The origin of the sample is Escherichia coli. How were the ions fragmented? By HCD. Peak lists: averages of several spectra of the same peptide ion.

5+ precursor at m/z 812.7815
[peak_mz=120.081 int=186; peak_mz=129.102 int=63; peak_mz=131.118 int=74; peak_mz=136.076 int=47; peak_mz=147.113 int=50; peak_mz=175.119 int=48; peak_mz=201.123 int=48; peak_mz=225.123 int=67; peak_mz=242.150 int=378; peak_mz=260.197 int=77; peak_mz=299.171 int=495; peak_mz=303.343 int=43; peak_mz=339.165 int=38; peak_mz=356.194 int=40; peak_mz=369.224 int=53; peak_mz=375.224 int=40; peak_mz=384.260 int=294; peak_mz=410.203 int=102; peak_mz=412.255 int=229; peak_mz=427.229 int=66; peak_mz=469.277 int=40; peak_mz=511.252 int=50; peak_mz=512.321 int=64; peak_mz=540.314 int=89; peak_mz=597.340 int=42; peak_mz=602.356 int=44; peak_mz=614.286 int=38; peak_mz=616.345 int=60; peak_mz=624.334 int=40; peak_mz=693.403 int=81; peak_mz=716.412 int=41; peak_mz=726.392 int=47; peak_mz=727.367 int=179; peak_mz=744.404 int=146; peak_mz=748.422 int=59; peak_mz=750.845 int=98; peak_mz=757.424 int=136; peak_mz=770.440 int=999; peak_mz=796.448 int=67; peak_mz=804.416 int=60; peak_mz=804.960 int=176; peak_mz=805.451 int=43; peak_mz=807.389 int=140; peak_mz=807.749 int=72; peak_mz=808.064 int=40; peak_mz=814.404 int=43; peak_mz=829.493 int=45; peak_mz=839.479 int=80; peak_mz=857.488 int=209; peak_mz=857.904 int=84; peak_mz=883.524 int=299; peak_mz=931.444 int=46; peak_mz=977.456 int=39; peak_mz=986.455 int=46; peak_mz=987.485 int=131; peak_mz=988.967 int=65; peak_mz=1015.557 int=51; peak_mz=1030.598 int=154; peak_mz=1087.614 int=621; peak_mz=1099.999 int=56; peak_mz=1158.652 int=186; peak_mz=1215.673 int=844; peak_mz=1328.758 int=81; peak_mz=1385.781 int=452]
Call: VEDGDKWAEFKPYNGFSLDFTIDFNHPAIDSSNQR
ID confidence: 0.60
Ions assigned:
imm F 120.081
imm Y 136.076
y1 175.119
a2 201.123
y7(2+) 410.203
y13(2+) 750.845
y14(2+) 807.389
y15(2+) 857.904
y16(2+) 931.444
y9 987.485
y17(2+) 988.967
b19(2+) 1099.999